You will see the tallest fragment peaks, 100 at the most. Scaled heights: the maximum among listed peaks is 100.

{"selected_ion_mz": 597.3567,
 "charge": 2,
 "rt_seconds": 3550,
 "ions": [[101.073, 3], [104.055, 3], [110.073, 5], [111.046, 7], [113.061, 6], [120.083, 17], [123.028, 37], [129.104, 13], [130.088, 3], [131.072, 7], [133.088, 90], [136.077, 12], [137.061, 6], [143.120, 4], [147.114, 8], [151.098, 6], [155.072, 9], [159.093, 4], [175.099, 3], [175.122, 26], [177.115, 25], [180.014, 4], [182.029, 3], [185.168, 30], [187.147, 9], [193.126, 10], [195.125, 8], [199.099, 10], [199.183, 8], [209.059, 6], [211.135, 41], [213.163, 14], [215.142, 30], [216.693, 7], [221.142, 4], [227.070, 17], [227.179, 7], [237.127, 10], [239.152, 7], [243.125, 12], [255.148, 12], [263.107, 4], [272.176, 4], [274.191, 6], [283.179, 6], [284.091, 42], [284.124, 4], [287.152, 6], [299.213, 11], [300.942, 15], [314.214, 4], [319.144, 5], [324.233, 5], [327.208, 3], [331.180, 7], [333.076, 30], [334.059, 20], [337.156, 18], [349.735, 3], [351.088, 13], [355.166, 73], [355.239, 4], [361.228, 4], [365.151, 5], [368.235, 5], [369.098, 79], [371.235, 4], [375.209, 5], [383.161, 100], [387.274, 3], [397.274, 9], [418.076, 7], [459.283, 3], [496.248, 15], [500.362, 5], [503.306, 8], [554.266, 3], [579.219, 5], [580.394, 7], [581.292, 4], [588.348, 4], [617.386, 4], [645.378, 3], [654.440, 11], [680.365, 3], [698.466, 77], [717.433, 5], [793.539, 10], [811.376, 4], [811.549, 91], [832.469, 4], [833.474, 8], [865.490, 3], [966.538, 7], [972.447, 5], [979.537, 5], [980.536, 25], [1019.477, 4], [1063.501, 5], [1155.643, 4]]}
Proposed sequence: EN[Ammonia-loss]GVLTPIIVR
Probability correct: 75%
Not ruled out: none
Annotation:
175.122 y1
274.191 y2
387.274 y3
500.362 y4
299.213 y5(2+)
698.466 y6
349.735 y6(2+)
811.549 y7
227.070 b2
284.091 b3
383.161 b4
496.248 b5
580.394 y5-17
793.539 y7-18
397.274 y7-18(2+)
209.059 b2-18
365.151 b4-18
355.166 a4
588.348 precursor-18(2+)
314.214 internal VLT
324.233 internal PII
371.235 internal GVLT

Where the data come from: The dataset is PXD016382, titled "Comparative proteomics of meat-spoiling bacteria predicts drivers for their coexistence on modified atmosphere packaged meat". Sample details: material: bacterial cells; medium: meat simulation medium; time: exponential growth phase. The proteins underwent trypsin digestion. The measurements used Q Exactive HF-X as the mass spectrometer and HCD for fragmentation.